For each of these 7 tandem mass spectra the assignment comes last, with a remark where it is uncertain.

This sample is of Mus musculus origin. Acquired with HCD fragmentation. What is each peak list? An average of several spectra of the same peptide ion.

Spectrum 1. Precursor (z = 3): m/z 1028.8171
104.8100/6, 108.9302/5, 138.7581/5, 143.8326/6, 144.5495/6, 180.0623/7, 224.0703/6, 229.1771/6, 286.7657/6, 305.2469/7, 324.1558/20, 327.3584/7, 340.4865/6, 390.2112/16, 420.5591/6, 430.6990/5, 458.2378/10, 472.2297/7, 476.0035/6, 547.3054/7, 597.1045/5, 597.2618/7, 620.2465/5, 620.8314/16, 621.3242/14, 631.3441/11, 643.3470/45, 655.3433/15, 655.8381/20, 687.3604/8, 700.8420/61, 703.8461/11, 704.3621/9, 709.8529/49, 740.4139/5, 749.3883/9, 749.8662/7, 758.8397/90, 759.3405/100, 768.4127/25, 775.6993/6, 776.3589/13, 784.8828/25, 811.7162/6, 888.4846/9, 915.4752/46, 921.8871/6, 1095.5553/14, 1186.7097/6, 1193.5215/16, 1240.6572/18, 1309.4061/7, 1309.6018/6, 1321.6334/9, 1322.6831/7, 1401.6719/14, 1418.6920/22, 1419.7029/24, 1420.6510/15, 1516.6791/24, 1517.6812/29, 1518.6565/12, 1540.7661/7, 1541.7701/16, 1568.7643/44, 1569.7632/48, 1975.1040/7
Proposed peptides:
#1 [+144.1021]-ANTLSHFPVEC[+57.0215]PAPPEPAQSS[+79.9663]PGVSQR (confidence 75%)
#2 [+144.1021]-ANTLSHFPVEC[+57.0215]PAPPEPAQS[+79.9663]SPGVSQR (confidence 15%)
Same sequence; the site is what is uncertain.
Identified fragments (first sequence):
- 759.3405: y14++ isotope
- 758.8397: y14++
- 700.8420: b11++
- 709.8529: y14-H3PO4++
- 1569.7632: b13+ isotope
- 915.4752: b7+
- 643.3470: y6+
- 1568.7643: b13+
- 1517.6812: y14+ isotope
- 784.8828: b13++
- 768.4127: b6+
- 1419.7029: y14-H3PO4+ isotope
- 1516.6791: y14+
- 1418.6920: y14-H3PO4+
- 324.1558: int(PPE)
- 1240.6572: b10+
- 390.2112: y3+
- 620.8314: b10++
- 1193.5215: y11+
- 1095.5553: y11-H3PO4+
- 621.3242: b10++ isotope
- 776.3589: b13-NH3++
- 631.3441: b5+
- 458.2378: b7++
- 1321.6334: y13-H3PO4+
- 749.3883: b12++
- 547.3054: b9-H2O++
- 597.2618: y11++
- 1540.7661: a13+
- 740.4139: a6+

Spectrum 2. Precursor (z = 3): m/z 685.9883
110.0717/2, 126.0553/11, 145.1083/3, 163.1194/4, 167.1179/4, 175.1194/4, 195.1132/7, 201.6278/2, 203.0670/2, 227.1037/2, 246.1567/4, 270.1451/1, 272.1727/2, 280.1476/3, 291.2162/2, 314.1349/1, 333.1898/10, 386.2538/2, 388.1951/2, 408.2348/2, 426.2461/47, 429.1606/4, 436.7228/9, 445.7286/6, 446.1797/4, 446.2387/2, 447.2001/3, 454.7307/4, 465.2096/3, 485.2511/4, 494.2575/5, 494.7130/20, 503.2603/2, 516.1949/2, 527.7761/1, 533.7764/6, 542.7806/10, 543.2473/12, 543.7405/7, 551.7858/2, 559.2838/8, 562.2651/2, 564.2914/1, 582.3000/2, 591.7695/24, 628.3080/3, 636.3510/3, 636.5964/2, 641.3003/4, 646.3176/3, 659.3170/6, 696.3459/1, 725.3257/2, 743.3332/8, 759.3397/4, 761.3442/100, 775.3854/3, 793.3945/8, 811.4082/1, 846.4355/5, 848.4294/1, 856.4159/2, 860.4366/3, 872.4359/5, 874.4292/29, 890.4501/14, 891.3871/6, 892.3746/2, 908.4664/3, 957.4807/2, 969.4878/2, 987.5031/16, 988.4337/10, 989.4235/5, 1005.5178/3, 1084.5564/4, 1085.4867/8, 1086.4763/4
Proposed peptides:
#1 [+144.1021]-TSPESDIPPPPNSS[+79.9663]PPGR (confidence 90%)
#2 [+144.1021]-TSPESDIPPPPNS[+79.9663]SPPGR (confidence 10%)
Same sequence; the site is what is uncertain.
Order taken from the database: P3-E4, P11-S14, P15-G17
Identified fragments (first sequence):
- 761.3442: b6+
- 426.2461: y4+
- 874.4292: b7+
- 591.7695: y11++
- 494.7130: y9++
- 987.5031: y10-H3PO4+
- 890.4501: y9-H3PO4+
- 543.2473: y10++
- 542.7806: y11-H3PO4++
- 333.1898: b2+
- 988.4337: y9+
- 559.2838: b4+
- 743.3332: b6-H2O+
- 793.3945: y8-H3PO4+
- 1085.4867: y10+
- 543.7405: y10++ isotope
- 195.1132: int(PP)
- 445.7286: y9-H3PO4++
- 891.3871: y8+
- 846.4355: a7+
- 989.4235: y9+ isotope
- 494.2575: y10-H3PO4++
- 1084.5564: y11-H3PO4+
- 246.1567: b1+
- 429.1606: int(PESD)
- 1086.4763: y10+ isotope
- 175.1194: y1+
- 167.1179: int(PP-CO)
- 628.3080: b5-H2O+
- 145.1083: whole tag
- 646.3176: b5+
- 856.4159: b7-H2O+
- 203.0670: int(SD)
- 408.2348: y4-H2O+
- 582.3000: y6-H3PO4+
- 503.2603: int(PPPPN)
- 227.1037: int(PE)
- 314.1349: int(SPE)
- 696.3459: y7-H3PO4+

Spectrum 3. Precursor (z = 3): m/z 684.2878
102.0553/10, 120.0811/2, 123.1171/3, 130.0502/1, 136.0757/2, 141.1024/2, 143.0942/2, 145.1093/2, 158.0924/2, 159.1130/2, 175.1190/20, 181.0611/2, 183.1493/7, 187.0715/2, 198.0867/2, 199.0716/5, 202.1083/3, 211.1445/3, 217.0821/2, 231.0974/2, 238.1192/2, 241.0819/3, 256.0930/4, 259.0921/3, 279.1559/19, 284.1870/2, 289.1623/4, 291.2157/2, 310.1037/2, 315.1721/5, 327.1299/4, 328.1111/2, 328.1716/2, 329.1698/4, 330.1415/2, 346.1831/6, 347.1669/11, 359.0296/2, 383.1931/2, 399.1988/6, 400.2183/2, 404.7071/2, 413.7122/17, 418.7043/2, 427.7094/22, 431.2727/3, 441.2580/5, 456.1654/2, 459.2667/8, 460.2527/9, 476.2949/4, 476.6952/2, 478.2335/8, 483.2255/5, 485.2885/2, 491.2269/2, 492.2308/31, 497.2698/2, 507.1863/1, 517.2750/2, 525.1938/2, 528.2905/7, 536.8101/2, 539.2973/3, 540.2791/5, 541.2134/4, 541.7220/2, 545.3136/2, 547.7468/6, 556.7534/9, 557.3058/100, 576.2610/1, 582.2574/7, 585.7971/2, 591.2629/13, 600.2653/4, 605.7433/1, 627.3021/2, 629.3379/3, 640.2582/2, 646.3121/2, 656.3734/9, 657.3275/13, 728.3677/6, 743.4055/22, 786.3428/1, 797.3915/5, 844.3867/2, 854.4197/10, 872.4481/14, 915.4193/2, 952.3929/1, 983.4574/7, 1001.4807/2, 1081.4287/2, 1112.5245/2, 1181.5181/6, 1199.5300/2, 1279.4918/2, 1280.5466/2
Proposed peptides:
#1 [+144.1021]-GGSIS[+79.9663]EAS[+79.9663]GEESVPLGDR (confidence 98%)
Order taken from the database: G1-S3, S5-G9, G16-D17
Identified fragments:
- 557.3058: y5+
- 743.4055: y7+
- 175.1190: y1+
- 279.1559: y5++
- 872.4481: y8+
- 657.3275: b6-H3PO4+
- 347.1669: y3+
- 102.0553: imm. E
- 656.3734: y6+
- 460.2527: y4+
- 459.2667: b4+
- 183.1493: int(PL-CO)
- 528.2905: b5-H3PO4+
- 728.3677: b7-H3PO4+
- 346.1831: b3+
- 540.2791: y5-NH3+
- 441.2580: b4-H2O+
- 199.0716: int(ES-H2O)
- 211.1445: int(PL)
- 539.2973: y5-H2O+
- 259.0921: int(EE)
- 241.0819: int(EE-H2O)
- 431.2727: a4+
- 187.0715: int(GE)
- 1001.4807: y9+
- 383.1931: int(PLGD)
- 158.0924: y1-NH3+
- 217.0821: int(ES)
- 328.1716: b3-H2O+
- 330.1415: y3-NH3+
- 640.2582: y12-NH3++
- 1081.4287: b10-H3PO4+
- 231.0974: int(EE-CO)
- 145.1093: whole tag
- 952.3929: b9-H3PO4+

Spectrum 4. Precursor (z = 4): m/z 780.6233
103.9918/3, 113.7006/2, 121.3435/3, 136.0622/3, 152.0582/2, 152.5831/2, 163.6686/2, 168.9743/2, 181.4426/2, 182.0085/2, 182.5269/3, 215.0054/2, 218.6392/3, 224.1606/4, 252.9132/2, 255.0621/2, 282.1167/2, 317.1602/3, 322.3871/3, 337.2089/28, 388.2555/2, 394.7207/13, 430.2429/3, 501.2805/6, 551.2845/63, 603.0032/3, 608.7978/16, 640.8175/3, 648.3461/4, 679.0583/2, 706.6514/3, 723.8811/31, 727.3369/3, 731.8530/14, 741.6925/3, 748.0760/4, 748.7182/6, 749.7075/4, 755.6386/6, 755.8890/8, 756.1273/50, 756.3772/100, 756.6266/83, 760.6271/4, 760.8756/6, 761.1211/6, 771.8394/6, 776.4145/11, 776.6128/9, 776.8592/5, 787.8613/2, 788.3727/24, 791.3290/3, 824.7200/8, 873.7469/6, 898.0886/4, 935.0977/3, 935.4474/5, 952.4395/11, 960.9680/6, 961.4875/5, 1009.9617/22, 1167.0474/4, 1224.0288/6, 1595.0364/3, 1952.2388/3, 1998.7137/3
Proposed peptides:
#1 [+144.1021]-GDLAFGAPGPRPPS[+79.9663]PFDDPTDDPERK[+144.1021] (confidence 90%)
Order taken from the database: G1-D2, G6-A7, P8-S14, P15-D17, P19-D21, P23-E24, R25-K26
Identified fragments:
- 756.3772: precursor-H3PO4++++ isotope
- 756.6266: precursor-H3PO4++++ 2nd isotope
- 551.2845: y8++
- 756.1273: precursor-H3PO4++++
- 723.8811: b14-H3PO4++
- 337.2089: y4++
- 788.3727: y12++
- 1009.9617: b18++
- 608.7978: y9++
- 394.7207: y5++
- 776.4145: b7+
- 952.4395: b17++
- 824.7200: y21+++
- 501.2805: b4+
- 1224.0288: b22++
- 960.9680: b18-H3PO4++
- 873.7469: y22+++
- 935.4474: y24+++ isotope
- 648.3461: b5+
- 224.1606: y2++
- 317.1602: b2+
- 935.0977: y24+++
- 430.2429: b3+

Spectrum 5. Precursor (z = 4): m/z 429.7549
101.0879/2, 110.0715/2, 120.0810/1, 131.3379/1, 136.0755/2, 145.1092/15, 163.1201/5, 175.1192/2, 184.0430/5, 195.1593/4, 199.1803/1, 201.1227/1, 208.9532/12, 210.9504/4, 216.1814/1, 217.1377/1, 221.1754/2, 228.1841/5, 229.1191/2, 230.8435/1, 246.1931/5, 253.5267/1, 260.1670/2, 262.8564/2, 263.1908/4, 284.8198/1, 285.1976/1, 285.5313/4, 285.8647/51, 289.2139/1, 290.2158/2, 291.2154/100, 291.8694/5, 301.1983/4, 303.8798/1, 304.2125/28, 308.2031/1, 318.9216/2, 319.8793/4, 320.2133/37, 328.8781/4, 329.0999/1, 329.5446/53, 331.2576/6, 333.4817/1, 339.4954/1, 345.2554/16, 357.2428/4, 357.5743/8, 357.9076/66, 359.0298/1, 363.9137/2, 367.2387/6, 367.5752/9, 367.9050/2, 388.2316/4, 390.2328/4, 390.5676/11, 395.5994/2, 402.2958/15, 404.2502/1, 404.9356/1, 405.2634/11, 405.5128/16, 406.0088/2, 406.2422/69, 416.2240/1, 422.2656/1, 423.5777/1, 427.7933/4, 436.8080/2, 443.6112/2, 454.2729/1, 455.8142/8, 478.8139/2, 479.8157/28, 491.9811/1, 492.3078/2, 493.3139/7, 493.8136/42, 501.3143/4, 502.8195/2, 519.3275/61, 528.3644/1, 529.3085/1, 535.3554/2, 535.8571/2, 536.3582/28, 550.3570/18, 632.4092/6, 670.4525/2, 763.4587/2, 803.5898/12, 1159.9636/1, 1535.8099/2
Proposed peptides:
#1 [+144.1021]-K[+144.1021]K[+144.1021]PS[+79.9663]MILDK[+144.1021] (confidence 99%)
Order taken from the database: K1-K2
Identified fragments:
- 291.2154: y1+
- 406.2422: y2+
- 519.3275: y3+
- 493.8136: b5-H3PO4++
- 550.3570: b6-H3PO4++
- 405.5128: precursor-H3PO4++++ isotope
- 345.2554: b2++
- 145.1092: whole tag
- 405.2634: precursor-H3PO4++++
- 632.4092: y4+
- 388.2316: y2-H2O+
- 501.3143: y3-H2O+
- 260.1670: y3++
- 763.4587: y5+
- 262.8564: b3+++

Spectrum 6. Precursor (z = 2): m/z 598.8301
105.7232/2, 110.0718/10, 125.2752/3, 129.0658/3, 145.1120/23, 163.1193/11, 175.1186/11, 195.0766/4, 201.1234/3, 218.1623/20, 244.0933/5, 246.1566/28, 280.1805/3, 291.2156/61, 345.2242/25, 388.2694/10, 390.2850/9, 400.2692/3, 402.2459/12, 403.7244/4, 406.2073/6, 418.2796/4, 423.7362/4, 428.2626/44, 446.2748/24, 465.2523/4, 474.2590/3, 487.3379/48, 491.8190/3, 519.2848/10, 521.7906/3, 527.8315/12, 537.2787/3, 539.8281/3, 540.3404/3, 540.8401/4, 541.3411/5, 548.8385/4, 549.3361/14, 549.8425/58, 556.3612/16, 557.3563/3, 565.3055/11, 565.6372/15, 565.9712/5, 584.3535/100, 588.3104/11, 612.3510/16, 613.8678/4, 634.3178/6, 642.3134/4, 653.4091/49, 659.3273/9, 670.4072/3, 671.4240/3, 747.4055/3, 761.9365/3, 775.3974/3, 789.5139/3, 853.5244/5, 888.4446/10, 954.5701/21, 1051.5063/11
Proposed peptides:
#1 [+144.1021]-TSLS[+79.9663]PVPK[+144.1021] (confidence 85%)
#2 [+144.1021]-TS[+79.9663]LSPVPK[+144.1021] (confidence 15%)
Same sequence; the site is what is uncertain.
Order taken from the database: S2-L3, S4-P5
Identified fragments (first sequence):
- 291.2156: y1+
- 549.8425: precursor-H3PO4++
- 653.4091: y5-H3PO4+
- 487.3379: y3+
- 428.2626: b3-H2O+
- 246.1566: b1+
- 446.2748: b3+
- 145.1120: whole tag
- 218.1623: a1+
- 612.3510: b5-H3PO4+
- 888.4446: b7-H2O+
- 388.2694: y2+
- 853.5244: y7-H3PO4+
- 423.7362: y6-H2O++
- 418.2796: a3+
- 201.1234: int(SL)

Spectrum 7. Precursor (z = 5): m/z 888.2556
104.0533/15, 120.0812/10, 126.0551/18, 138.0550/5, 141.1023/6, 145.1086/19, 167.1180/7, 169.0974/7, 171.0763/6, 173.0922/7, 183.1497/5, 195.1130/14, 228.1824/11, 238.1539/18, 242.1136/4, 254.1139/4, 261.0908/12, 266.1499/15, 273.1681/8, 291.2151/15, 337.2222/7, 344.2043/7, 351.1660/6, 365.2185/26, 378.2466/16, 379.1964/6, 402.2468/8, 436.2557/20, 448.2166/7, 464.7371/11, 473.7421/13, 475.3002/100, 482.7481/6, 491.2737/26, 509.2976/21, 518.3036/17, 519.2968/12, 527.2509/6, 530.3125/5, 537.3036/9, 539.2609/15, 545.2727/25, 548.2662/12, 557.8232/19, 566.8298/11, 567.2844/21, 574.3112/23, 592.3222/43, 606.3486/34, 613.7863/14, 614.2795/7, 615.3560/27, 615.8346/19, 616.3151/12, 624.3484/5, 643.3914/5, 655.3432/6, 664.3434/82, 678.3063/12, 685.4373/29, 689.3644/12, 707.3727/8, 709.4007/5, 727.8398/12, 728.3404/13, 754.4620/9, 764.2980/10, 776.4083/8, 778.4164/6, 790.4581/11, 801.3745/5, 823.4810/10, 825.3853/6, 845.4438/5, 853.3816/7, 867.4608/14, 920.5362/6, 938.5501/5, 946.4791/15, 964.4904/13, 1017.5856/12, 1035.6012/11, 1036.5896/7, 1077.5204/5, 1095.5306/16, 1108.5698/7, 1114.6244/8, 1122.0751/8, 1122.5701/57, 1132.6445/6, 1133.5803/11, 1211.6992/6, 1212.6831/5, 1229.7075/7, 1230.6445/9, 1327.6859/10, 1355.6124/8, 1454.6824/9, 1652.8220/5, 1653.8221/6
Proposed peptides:
#1 [+144.1021]-QAFTPSSTMMEVFLQEK[+144.1021]PPAVATSTAAPPPPSS[+79.9663]PLPSK[+144.1021] (confidence 95%)
#2 [+144.1021]-QAFTPSSTMMEVFLQEK[+144.1021]PPAVATSTAAPPPPS[+79.9663]SPLPSK[+144.1021] (confidence 5%)
Same sequence; the site is what is uncertain.
Order taken from the database: P5-S6, S7-T8, M10-E11, F13-K17, P18-A27, P30-S33, P34-L35
Identified fragments (first sequence):
- 475.3002: y3+
- 664.3434: y11++
- 1122.5701: b17++
- 592.3222: b4+
- 685.4373: y5+
- 615.3560: y11-H3PO4++
- 365.2185: int(PPAV)
- 491.2737: b3+
- 574.3112: b4-H2O+
- 567.2844: y9++
- 436.2557: int(PPAVA)
- 145.1086: whole tag
- 238.1539: y3++
- 518.3036: y9-H3PO4++
- 378.2466: y2+
- 1095.5306: b9+
- 266.1499: int(PPA)
- 291.2151: y1+
- 104.0533: imm. M
- 946.4791: b8-H2O+
- 195.1130: int(PP)
- 964.4904: b8+
- 261.0908: int(ME)
- 1133.5803: y9+
- 566.8298: y10-H3PO4++
- 1035.6012: y9-H3PO4+
- 1327.6859: y11+
- 120.0812: imm. F
- 1454.6824: b12+
- 754.4620: y6-H3PO4+
- 537.3036: int(PPAVAT)
- 1355.6124: b11+
- 273.1681: b1+
- 402.2468: int(EK[+144.1021])
- 776.4083: b6+
- 1229.7075: y11-H3PO4+
- 344.2043: b2+
- 1036.5896: y9-H3PO4+ isotope
- 173.0922: int(AT)
- 169.0974: int(PA)
- 167.1180: int(PP-CO)
- 1132.6445: y10-H3PO4+
- 379.1964: int(PPPS)
- 141.1023: int(PA-CO)
- 655.3432: y11-H2O++
- 643.3914: int(LQEK[+144.1021])
- 530.3125: int(QEK[+144.1021])
- 938.5501: y8-H3PO4+
- 1077.5204: b9-H2O+